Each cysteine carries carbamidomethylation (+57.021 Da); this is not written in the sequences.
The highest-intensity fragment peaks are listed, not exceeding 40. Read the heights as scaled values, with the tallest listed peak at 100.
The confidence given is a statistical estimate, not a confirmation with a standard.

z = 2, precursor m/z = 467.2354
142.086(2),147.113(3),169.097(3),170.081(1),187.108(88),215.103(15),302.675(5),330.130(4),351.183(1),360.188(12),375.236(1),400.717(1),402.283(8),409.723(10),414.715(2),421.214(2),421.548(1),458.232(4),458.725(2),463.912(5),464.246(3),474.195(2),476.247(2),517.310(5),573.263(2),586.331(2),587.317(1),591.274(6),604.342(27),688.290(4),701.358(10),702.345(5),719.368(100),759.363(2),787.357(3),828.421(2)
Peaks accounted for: 147.11 -> y_1; 187.11 -> a_2; 215.10 -> b_2; 302.68 -> y_5 2+; 330.13 -> b_3; 351.18 -> y_6-H2O 2+; 360.19 -> y_6 2+; 400.72 -> y_7-H2O 2+; 402.28 -> y_3; 409.72 -> y_7 2+; 458.23 -> precursor-H2O 2+; 458.73 -> precursor-NH3 2+; 474.20 -> internal DSDR; 517.31 -> y_4; 586.33 -> y_5-H2O; 587.32 -> y_5-NH3; 604.34 -> y_5; 688.29 -> b_6; 701.36 -> y_6-H2O; 702.35 -> y_6-NH3; 719.37 -> y_6; 759.36 -> a_7; 787.36 -> b_7
Proposed peptide: DVDSDRVK (0.99)
Calculated mass: 932.4563 Da
Precursor error: -0.1 ppm
Bond coverage: 7 of 7
Protein: G-protein coupled receptor-associated sorting protein 2 (GPRASP2, Q96D09)
Taxon: Homo sapiens
Precursor neutral mass: 932.456 Da
Stretches of unproven order: none

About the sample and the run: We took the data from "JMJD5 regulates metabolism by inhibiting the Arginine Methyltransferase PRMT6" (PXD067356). Species listed for the study: Homo sapiens and Mus musculus. PAC digest on HILIC beads (KingFisher) with trypsin; nanoLC on 25 cm Aurora C18 column, 70 min gradient; Orbitrap Fusion Lumos, DIA mode (45 windows). Experimental condition: genotype: JMJD5 wild type. Proteins were subjected to digestion with trypsin. Fragmentation was carried out by HCD, with Orbitrap Fusion Lumos as the instrument.